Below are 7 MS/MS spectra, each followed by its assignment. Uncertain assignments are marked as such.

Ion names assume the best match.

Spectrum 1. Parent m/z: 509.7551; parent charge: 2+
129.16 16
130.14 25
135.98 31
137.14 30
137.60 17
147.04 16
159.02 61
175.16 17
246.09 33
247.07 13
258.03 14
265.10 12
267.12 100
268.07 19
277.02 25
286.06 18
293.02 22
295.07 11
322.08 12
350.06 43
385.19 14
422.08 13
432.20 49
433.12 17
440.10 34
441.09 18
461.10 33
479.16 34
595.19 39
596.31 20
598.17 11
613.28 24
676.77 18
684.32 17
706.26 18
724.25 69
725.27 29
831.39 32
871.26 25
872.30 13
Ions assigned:
- a2+, 267.12
- y5+, 724.25
- immonium W, 159.02
- y3+, 432.20
- y4+, 595.19
- y2+, 246.09
- immonium Y, 135.98
- y5+ isotope, 725.27
- y6+, 871.26
- b2-H2O+, 277.02
- y4+ isotope, 596.31
- y5-H2O+, 706.26
- y3+ isotope, 433.12
- y1+, 147.04
- b6+, 872.30
- b2+, 295.07
Candidates: {"FFEYWVK": "99%"}
Elemental formula: C54H67N9O11
Share of listed intensity explained: 52%
Taxon: Trichodesmium erythraeum
Neutral mass: 1017.496 Da

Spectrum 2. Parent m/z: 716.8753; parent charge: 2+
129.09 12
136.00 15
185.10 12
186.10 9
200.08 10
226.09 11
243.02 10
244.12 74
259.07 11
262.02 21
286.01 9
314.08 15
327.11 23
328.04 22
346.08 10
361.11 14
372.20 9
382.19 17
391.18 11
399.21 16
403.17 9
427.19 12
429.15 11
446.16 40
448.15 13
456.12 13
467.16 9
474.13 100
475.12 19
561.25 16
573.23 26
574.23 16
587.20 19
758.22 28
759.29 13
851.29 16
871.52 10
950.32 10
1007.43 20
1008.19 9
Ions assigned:
- y10+, 758.22
- y7+, 573.23
- b4+, 399.21
- immonium Y, 136.00
- y10+ isotope, 759.29
- y1-H2O+, 129.09
- y11+, 871.52
Candidates: {"LDVAYLGGAPGGGTGK": "90%"}
Elemental formula: C63H101N17O21
Share of listed intensity explained: 16%
Taxon: Trichodesmium erythraeum
Neutral mass: 1431.736 Da

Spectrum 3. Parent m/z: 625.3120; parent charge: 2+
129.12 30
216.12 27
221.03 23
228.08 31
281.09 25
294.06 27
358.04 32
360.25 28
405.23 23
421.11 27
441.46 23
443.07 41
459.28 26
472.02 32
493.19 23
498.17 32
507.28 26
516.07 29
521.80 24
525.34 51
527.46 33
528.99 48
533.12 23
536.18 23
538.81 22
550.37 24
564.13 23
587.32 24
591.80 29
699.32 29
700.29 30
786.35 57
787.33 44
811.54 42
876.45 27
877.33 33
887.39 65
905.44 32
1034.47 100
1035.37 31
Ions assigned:
- y9+, 1034.47
- y8+, 887.39
- y7+, 786.35
- y9+ isotope, 1035.37
- y6+, 699.32
- y3+, 360.25
- b2+, 216.12
- b5-H2O+, 533.12
Candidates: {"SQFTSPEIGQR": "99%"}
Elemental formula: C53H84N16O19
Share of listed intensity explained: 27%
Taxon: Trichodesmium erythraeum
Neutral mass: 1248.609 Da

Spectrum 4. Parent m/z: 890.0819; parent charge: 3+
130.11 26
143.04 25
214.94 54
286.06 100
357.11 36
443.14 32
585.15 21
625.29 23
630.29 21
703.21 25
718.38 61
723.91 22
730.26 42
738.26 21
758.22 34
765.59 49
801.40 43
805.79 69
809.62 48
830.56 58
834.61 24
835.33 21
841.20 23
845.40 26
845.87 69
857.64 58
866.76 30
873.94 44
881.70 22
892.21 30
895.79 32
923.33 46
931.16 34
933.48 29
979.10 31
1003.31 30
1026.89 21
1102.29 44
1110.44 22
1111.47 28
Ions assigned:
- b3+, 286.06
- b2+, 214.94
- y14++, 866.76
- b16++, 933.48
- y1-NH3+, 130.11
- b19-H2O++, 1110.44
- b18++, 1026.89
- b11-H2O++, 585.15
Candidates: {"VDAVASMVYHNYM[+15.9949]RPDGEWVANK": "50%", "VDAVASM[+15.9949]VYHNYMRPDGEWVANK": "10%", "another sequence or form": "40%"}
Positional isomers that this scan does not fully resolve.
Neutral mass: 2667.224 Da

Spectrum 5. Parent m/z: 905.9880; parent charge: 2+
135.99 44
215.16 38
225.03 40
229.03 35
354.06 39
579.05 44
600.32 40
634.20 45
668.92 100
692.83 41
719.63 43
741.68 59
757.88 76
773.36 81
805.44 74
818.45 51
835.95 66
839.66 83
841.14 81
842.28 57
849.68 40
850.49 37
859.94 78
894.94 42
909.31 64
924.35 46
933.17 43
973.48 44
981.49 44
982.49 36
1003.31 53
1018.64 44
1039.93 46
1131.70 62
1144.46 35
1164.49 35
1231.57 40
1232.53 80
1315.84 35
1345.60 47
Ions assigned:
- y8+, 924.35
- immonium Y, 135.99
- y9+, 981.49
- y11+, 1231.57
- b2+, 225.03
- b3+, 354.06
- y10+, 1144.46
Candidates: {"HSEILSYGPLTLVPER": "90%"}
Elemental formula: C82H131N21O25
Share of listed intensity explained: 14%
Taxon: Trichodesmium erythraeum
Neutral mass: 1809.961 Da

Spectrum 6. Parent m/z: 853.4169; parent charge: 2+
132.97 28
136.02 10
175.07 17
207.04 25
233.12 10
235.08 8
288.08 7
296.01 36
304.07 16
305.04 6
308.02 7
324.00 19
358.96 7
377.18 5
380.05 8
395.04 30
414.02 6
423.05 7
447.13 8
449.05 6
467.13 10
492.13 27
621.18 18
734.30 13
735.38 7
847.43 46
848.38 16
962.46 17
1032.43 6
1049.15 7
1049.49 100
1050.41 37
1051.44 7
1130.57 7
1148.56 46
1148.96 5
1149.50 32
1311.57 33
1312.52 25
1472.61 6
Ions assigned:
- y9+, 1049.49
- y10+, 1148.56
- y7+, 847.43
- y9+ isotope, 1050.41
- y11+, 1311.57
- b3+, 395.04
- y4+, 492.13
- a2+, 207.04
- y11+ isotope, 1312.52
- y5+, 621.18
- y8+, 962.46
- y1+, 175.07
- y7+ isotope, 848.38
- y6+, 734.30
- immonium Y, 136.02
- b2+, 235.08
- y10-H2O+, 1130.57
- y6+ isotope, 735.38
- y2+, 288.08
- y9-NH3+, 1032.43
- b3-H2O+, 377.18
Candidates: {"SFC[+57.0215]YVSDLIEGFIR": "99%"}
Elemental formula: C78H116N18O23S
Share of listed intensity explained: 68%
Taxon: Trichodesmium erythraeum
Neutral mass: 1704.819 Da

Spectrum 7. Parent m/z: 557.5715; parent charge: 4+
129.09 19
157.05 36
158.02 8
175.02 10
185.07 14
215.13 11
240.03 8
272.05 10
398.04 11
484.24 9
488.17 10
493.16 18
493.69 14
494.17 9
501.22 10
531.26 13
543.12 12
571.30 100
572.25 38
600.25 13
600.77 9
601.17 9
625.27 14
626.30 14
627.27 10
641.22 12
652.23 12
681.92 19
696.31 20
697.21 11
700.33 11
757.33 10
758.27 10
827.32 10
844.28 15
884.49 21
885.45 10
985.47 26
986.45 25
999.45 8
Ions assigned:
- y5+, 571.30
- y5+ isotope, 572.25
- a2+ or y1-H2O+, 157.05
- y9+, 985.47
- y8+, 884.49
- y19+++, 681.92
- b8+, 844.28
- b2+, 185.07
- y11++, 600.25
- a3+, 272.05
- y14++, 757.33
- y1+, 175.02
- b8-NH3+ or y7+, 827.32
- y8+ isotope, 885.45
Candidates: {"ALDSSIKEIATITGQKPVVTR": "90%"}
Elemental formula: C97H171N27O32
Share of listed intensity explained: 51%
Taxon: Trichodesmium erythraeum
Neutral mass: 2226.257 Da

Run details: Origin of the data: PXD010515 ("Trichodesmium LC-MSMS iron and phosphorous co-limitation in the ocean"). Derived from Trichodesmium erythraeum IMS101. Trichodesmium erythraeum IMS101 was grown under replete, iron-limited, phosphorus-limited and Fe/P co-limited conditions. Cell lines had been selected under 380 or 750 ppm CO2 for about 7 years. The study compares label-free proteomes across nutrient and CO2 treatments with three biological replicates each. Experimental condition: strain: IMS101. The protease used was trypsin. Spectra from Orbitrap Fusion. Low-resolution MS/MS; allow 0.5 m/z on fragment masses.